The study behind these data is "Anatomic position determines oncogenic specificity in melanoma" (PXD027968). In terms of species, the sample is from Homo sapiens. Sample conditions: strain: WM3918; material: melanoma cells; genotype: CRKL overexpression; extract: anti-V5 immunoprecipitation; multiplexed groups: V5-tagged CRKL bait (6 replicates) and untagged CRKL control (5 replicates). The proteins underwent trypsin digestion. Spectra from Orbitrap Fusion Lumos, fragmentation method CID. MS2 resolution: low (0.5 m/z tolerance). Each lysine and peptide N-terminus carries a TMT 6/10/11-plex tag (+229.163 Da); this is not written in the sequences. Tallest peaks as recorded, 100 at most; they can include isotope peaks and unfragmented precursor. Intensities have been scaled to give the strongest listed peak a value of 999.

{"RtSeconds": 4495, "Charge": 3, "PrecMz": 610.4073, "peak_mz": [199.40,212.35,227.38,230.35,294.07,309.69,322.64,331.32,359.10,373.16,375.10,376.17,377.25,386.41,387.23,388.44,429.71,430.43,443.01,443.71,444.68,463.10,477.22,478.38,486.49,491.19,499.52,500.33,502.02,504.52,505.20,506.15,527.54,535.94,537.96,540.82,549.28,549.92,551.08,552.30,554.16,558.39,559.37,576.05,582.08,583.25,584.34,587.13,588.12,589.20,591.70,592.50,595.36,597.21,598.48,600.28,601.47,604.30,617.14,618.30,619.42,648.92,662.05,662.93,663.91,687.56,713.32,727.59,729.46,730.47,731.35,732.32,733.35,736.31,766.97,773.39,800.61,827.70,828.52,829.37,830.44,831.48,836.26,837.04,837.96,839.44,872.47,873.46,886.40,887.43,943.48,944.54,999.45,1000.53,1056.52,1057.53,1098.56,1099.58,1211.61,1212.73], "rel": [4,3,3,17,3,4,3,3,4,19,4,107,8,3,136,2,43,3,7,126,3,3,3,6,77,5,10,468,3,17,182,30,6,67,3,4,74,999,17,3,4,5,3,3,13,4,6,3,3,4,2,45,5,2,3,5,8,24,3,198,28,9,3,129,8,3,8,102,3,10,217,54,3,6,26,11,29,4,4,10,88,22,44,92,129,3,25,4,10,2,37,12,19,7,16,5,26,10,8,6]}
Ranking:
1) KGEILVIIEK	very likely, 90%
Chemical formula: C77[13C]12H156N15[15N]3O21
Monoisotopic mass: 1828.2006 Da
Mass error: -0.3 ppm
Explained intensity: 74%
Bonds covered: 7 of 9
Explained peaks: 376.17 -> y1, 505.20 -> y2, 618.30 -> y3, 731.35 -> y4, 830.44 -> y5, 943.48 -> y6, 387.23 -> b3++, 443.71 -> b4++, 500.33 -> b5++, 1098.56 -> b6, 549.92 -> b6++, 662.93 -> b8++, 727.59 -> b9++, 604.30 -> parent-H2O+++, 377.25 -> y1 iso1, 506.15 -> y2 iso1, 619.42 -> y3 iso1, 732.32 -> y4 iso1, 831.48 -> y5 iso1, 944.54 -> y6 iso1, 1099.58 -> b6 iso1